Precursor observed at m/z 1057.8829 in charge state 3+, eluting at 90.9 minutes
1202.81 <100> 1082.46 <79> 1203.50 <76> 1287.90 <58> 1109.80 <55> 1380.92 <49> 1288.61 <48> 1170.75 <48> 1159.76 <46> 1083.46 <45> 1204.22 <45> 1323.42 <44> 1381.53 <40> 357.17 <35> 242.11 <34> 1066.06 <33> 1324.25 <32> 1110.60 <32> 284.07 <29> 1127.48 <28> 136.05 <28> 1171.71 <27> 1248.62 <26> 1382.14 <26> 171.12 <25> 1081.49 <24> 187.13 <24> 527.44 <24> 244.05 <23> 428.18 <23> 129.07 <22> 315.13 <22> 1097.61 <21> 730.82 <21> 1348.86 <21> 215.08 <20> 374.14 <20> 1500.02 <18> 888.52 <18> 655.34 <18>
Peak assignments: 374.14 is y(3), 1248.62 is y(11), 730.82 is y(13)++, 1066.06 is y(19)++, 1109.80 is y(20)++, 1202.81 is y(22)++, 1287.90 is y(24)++, 1323.42 is y(25)++, 1380.92 is y(26)++, 171.12 is b(2), 284.07 is b(3), 527.44 is b(5), 655.34 is b(7), 428.18 is b(9)++, 129.07 is y(1)-H2O, 357.17 is y(3)-NH3, 888.52 is y(7)-NH3
Top hit: VALQDAGLSVSDIDDVILVGGQTRMPM(+15.99)VQK
Estimated probability: 0.50
Other contenders: VALQDAGLSVSDIDDVILVGGQTRM(+15.99)PMVQK, 0.35
The fragments leave the site open.
Observed mass: 3170.627 Da

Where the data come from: Cleavage enzyme: trypsin. Instrument: Orbitrap Fusion, HCD. Fragment tolerance: 0.5 m/z.